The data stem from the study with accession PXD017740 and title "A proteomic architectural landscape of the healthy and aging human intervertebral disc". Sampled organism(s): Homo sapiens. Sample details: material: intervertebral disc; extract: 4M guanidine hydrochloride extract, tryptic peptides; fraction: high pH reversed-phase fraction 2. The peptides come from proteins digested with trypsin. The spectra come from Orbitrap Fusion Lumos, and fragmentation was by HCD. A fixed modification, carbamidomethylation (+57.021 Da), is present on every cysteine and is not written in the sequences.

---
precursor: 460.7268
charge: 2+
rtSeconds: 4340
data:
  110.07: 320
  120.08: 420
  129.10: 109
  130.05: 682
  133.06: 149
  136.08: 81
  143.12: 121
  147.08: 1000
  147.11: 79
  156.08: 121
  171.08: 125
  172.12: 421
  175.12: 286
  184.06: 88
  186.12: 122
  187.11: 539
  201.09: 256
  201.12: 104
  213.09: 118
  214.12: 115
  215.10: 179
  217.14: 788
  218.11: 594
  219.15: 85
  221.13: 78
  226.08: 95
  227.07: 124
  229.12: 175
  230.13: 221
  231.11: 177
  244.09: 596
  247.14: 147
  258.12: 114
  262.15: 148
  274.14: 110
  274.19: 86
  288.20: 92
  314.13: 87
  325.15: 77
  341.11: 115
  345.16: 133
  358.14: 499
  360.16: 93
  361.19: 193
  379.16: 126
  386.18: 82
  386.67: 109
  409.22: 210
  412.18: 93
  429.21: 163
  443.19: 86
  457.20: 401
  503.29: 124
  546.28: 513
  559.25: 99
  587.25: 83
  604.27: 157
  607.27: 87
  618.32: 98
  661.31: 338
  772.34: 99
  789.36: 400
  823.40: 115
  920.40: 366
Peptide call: DQNVFVAQ
P(correct): 0.99
PTMs: none
Elemental formula: C40H61N11O14
Monoisotopic mass: 919.4399 Da
Share of listed intensity explained: 38%
Backbone bonds with an ion: 6 of 7
Protein: Collagen alpha-3(VI) chain (COL6A3, P12111)
Organism: Homo sapiens
Residues whose order the peaks leave open: D1-Q2
Ions assigned:
147.08,y1
130.05,y1-NH3
244.09,b2
218.11,y2
358.14,b3
120.08,Imm-F
457.20,b4
201.09,y2-NH3
361.19,int. NVF
429.21,a4
604.27,b5
227.07,b2-NH3
341.11,b3-NH3
226.08,b2-H2O
587.25,b5-NH3